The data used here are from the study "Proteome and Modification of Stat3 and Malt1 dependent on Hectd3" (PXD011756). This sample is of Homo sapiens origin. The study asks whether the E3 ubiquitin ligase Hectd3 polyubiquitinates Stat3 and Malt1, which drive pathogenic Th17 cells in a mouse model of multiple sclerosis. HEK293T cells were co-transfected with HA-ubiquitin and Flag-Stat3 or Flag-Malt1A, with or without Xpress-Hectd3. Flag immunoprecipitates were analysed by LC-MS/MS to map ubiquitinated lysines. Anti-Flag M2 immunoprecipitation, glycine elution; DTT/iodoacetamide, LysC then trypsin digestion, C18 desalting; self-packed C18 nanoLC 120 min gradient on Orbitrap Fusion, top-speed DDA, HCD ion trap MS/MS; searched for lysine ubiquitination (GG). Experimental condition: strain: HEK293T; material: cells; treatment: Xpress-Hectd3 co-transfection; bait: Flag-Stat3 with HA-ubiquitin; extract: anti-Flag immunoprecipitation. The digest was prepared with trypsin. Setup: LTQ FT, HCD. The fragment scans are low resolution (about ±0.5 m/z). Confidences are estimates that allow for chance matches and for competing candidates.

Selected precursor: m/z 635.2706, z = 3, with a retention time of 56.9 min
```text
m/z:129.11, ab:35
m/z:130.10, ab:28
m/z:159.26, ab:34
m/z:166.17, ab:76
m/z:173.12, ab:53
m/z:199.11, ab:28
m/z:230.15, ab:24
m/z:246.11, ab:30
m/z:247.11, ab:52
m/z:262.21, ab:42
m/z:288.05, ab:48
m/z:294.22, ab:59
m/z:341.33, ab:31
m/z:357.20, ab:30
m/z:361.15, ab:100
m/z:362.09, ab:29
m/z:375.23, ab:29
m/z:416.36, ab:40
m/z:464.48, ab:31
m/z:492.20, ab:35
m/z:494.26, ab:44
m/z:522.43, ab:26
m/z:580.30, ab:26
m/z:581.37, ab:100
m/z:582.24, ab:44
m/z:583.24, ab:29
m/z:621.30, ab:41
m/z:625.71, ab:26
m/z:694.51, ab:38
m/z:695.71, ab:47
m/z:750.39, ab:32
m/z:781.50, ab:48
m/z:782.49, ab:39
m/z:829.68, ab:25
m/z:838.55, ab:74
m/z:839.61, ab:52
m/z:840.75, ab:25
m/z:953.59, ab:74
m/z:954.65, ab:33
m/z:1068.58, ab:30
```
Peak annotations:
129.11,y1-H2O
230.15,b2-NH3
247.11,b2
294.22,y2
361.15,b3
362.09,b3 isotope
492.20,b4
494.26,y4
581.37,y5
582.24,y5 isotope
621.30,b5
694.51,y6
750.39,b6
781.50,y7
829.68,y15(2+)
838.55,y8
839.61,y8 isotope
953.59,y9
954.65,y9 isotope
Peptide: VM[Oxidation]NMEESNN[Deamidated]GSLSAEFK
Probability: 95%
Theoretical neutral mass: 1902.7975 Da
Error: -4.0 ppm
Protein: Signal transducer and activator of transcription 3 (STAT3, P40763)
Species: Homo sapiens
Residues whose order the peaks leave open: V1-M2, S7-N8, A14-E15, F16-K17